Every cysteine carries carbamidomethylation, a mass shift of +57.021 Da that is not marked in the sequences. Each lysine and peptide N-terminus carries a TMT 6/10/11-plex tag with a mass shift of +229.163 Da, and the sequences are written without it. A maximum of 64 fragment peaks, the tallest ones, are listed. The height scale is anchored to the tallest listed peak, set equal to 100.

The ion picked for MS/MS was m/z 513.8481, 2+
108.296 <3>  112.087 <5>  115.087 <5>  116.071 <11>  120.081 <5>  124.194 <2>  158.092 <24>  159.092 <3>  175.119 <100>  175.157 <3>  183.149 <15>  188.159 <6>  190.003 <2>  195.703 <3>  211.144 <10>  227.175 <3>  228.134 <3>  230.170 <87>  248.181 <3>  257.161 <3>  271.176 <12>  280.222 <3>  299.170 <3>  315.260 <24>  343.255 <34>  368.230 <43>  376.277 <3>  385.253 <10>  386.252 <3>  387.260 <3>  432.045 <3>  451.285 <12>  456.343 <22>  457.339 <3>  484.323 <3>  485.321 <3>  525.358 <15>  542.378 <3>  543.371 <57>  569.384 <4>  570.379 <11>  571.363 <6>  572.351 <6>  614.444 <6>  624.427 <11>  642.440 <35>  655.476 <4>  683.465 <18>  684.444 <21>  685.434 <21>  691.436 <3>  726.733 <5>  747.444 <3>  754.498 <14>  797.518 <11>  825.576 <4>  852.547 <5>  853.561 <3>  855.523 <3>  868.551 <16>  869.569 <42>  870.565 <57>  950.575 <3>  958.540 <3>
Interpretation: LLSVPLR
ID confidence: 0.98
Mods: only the fixed ones
Chemical formula: C45[13C]4H88N11[15N]O11
Theoretical neutral mass: 1025.6800 Da
Error: +1.6 ppm
Bond coverage: 5 of 6
Residues whose order the peaks leave open: P5-L6
Peak labels:
* 175.12 = y_1
* 385.25 = y_3
* 484.32 = y_4
* 571.36 = y_5
* 684.44 = y_6
* 343.26 = b_1
* 456.34 = b_2
* 543.37 = b_3
* 642.44 = b_4
* 158.09 = y_1-17
* 271.18 = y_2-17
* 368.23 = y_3-17
* 525.36 = b_3-18
* 624.43 = b_4-18
* 315.26 = a_1
* 614.44 = a_4
* 183.15 = internal-PL-28
* 211.14 = internal-PL
* 112.09 = imm(R-17)
* 230.17 = intact tag

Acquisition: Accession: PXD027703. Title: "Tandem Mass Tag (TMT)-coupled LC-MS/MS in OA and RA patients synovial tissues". The sample derives from Homo sapiens. Recorded for this sample: run type: fraction series; material: synovial tissue; mixed groups: rheumatoid arthritis pools and osteoarthritis pools; extract: high pH reversed-phase peptide fraction. The proteins were cleaved with trypsin. Peptides were fragmented with HCD and the spectra were recorded on Q Exactive.